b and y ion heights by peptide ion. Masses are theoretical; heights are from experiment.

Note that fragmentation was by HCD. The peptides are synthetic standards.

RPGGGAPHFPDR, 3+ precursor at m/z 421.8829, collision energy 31
  picco 175.119: 40 = y1
  picco 194.103: 1 = y3++
  picco 213.116: 1 = b5++
  picco 248.635: 6 = b6++
  picco 254.161: 1 = b2
  picco 267.637: 2 = y4++
  picco 290.146: 3 = y2
  picco 297.161: 14 = b7++
  picco 336.167: 12 = y5++
  picco 365.691: 42 = b8++
  picco 368.204: 1 = b4
  picco 384.693: 9 = y6++
  picco 387.199: 76 = y3
  picco 425.226: 17 = b5
  picco 439.225: 3 = b9++
  picco 477.233: 1 = y9++
  picco 496.263: 100 = b6
  picco 505.744: 1 = y10++
  picco 534.267: 67 = y4
  picco 545.265: 3 = b11++
  picco 554.270: 5 = y11++
  picco 593.315: 27 = b7
  picco 671.326: 20 = y5
  picco 730.374: 13 = b8
  picco 768.379: 5 = y6
  picco 877.443: 1 = b9
  picco 1010.480: 2 = y10
  picco 1107.533: 1 = y11

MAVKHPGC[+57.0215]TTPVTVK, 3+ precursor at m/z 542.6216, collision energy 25
  picco 147.113: 6 = y1
  picco 203.085: 20 = b2
  picco 302.153: 3 = b3
  picco 361.194: 8 = b7++
  picco 430.248: 2 = b4
  picco 441.210: 8 = b8++
  picco 491.733: 3 = b9++
  picco 530.279: 100 = y10++
  picco 567.307: 17 = b5
  picco 598.808: 14 = y11++
  picco 640.318: 2 = b12++
  picco 644.398: 3 = y6
  picco 662.856: 26 = y12++
  picco 690.842: 8 = b13++
  picco 712.390: 66 = y13++
  picco 740.376: 2 = b14++
  picco 745.445: 8 = y7
  picco 747.909: 80 = y14++
  picco 881.412: 2 = b8
  picco 905.476: 7 = y8
  picco 962.498: 3 = y9
  picco 1059.550: 8 = y10

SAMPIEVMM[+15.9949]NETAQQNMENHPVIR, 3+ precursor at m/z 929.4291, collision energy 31
  picco 159.076: 21 = b2
  picco 175.119: 47 = y1
  picco 288.203: 9 = y2
  picco 387.170: 8 = b4
  picco 484.324: 100 = y4
  picco 621.383: 28 = y5
  picco 735.426: 23 = y6
  picco 769.381: 7 = y13++
  picco 864.469: 18 = y7
  picco 890.923: 13 = y15++
  picco 964.441: 10 = y16++
  picco 995.509: 17 = y8
  picco 1029.961: 14 = y17++
  picco 1079.495: 8 = y18++
  picco 1109.552: 35 = y9
  picco 1237.611: 32 = y10
  picco 1249.085: 9 = y21++
  picco 1365.669: 17 = y11
  picco 1436.706: 10 = y12
  picco 1537.754: 13 = y13

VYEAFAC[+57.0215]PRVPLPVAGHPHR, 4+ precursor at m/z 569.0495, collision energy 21
  picco 175.119: 2 = y1
  picco 263.139: 25 = b2
  picco 392.182: 8 = b3
  picco 409.231: 2 = y3
  picco 435.738: 7 = y8++
  picco 463.219: 3 = b4
  picco 531.625: 10 = y14+++
  picco 546.290: 4 = y4
  picco 555.304: 17 = y15+++
  picco 603.311: 3 = y5
  picco 604.326: 21 = y16+++
  picco 628.005: 42 = y17+++
  picco 671.020: 100 = y18+++
  picco 674.348: 4 = y6
  picco 700.360: 21 = b19+++
  picco 702.361: 7 = b12++
  picco 725.374: 24 = y19+++
  picco 800.421: 3 = b14++

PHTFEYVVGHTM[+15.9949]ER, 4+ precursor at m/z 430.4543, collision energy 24
  picco 175.119: 2 = y1
  picco 235.119: 9 = b2
  picco 242.121: 1 = b4++
  picco 282.469: 3 = y7+++
  picco 304.162: 1 = y2
  picco 306.642: 11 = b5++
  picco 315.492: 6 = y8+++
  picco 336.167: 4 = b3
  picco 345.155: 12 = y5++
  picco 369.847: 7 = y9+++
  picco 373.666: 31 = y6++
  picco 388.174: 6 = b6++
  picco 423.200: 100 = y7++
  picco 451.197: 1 = y3
  picco 472.735: 53 = y8++
  picco 483.235: 7 = b4
  picco 487.243: 1 = b8++
  picco 541.252: 1 = y13+++
  picco 552.245: 5 = y4
  picco 554.266: 29 = y9++
  picco 584.283: 1 = b10++
  picco 612.278: 29 = b5
  picco 618.788: 4 = y10++
  picco 689.304: 2 = y5
  picco 746.325: 8 = y6
  picco 775.341: 19 = b6
  picco 845.393: 2 = y7
  picco 874.409: 2 = b7

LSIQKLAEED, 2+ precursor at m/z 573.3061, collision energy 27
  picco 134.045: 40 = y1
  picco 201.123: 88 = b2
  picco 263.087: 42 = y2
  picco 314.207: 5 = b3
  picco 377.745: 1 = b7++
  picco 392.130: 17 = y3
  picco 416.706: 6 = y7++
  picco 442.266: 34 = b4
  picco 463.167: 9 = y4
  picco 473.248: 100 = y8++
  picco 506.787: 25 = b9++
  picco 516.764: 7 = y9++
  picco 570.361: 15 = b5
  picco 576.251: 13 = y5
  picco 683.445: 25 = b6
  picco 704.346: 67 = y6
  picco 754.482: 37 = b7
  picco 832.405: 84 = y7
  picco 883.525: 52 = b8
  picco 945.489: 75 = y8
  picco 1012.567: 11 = b9
  picco 1032.521: 69 = y9